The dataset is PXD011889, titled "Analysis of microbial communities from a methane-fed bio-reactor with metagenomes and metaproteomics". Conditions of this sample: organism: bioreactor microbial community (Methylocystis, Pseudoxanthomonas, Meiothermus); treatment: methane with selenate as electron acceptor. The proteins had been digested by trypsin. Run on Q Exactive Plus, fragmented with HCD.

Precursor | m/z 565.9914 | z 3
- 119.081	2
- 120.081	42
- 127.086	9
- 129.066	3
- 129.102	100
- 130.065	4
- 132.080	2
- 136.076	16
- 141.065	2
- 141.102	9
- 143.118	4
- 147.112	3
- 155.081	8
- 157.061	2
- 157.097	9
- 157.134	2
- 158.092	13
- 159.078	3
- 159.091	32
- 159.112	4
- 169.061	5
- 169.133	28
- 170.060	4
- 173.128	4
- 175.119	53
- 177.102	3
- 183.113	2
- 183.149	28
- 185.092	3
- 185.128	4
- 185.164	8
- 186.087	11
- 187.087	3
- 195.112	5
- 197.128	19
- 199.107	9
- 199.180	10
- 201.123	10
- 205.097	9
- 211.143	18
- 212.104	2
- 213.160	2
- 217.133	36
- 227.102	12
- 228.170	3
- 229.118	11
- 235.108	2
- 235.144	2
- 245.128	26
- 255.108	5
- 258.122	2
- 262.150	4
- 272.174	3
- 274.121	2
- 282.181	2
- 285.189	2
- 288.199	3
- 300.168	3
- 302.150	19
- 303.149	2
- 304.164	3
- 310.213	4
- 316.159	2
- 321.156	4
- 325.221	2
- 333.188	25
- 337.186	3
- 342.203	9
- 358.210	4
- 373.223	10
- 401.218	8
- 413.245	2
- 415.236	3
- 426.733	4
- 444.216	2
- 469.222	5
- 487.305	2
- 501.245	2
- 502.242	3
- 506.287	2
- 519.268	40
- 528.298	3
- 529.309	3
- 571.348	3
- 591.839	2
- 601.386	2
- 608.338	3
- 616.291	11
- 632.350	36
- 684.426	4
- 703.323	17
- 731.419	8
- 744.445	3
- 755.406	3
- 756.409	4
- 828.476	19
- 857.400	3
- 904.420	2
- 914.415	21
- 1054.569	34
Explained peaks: immonium F = 120.081 | int. GV-CO = 129.102 | int. AS-H2O = 141.065 | int. GV = 157.097 | y1-NH3 = 158.092 | int. AS = 159.078 | immonium W = 159.091 | int. PV-CO = 169.133 | y1 = 175.119 | int. FG-CO = 177.102 | a2 = 183.149 | int. VL-CO = 185.164 | int. PV = 197.128 | int. PE-CO = 199.107 | int. FG = 205.097 | b2 = 211.143 | int. VL = 213.160 | int. PE = 227.102 | int. VK = 228.170 | y2-NH3 = 245.128 | int. WA = 258.122 | y2 = 262.150 | int. LW-CO = 272.174 | int. LW = 300.168 | int. PFG = 302.150 | int. FGV = 304.164 | int. PVL = 310.213 | y3-NH3 = 316.159 | int. VKP = 325.221 | y3 = 333.188 | b3 = 358.210 | int. PFGV = 401.218 | b4 = 415.236 | y4-NH3 = 502.242 | y4 = 519.268 | y14³⁺ = 528.298 | y10²⁺ = 591.839 | y5 = 632.350 | y6 = 731.419 | y7 = 828.476 | y9 = 1054.569
Leading candidate: LPFGVKPEPVLWASR, probability 99%
Modifications: none; Molecular formula: C82H126N20O19; Calculated mass: 1694.9508 Da; Precursor error: +0.9 ppm; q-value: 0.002; Neutral mass: 1694.952 Da; Order taken from the database: P7-E8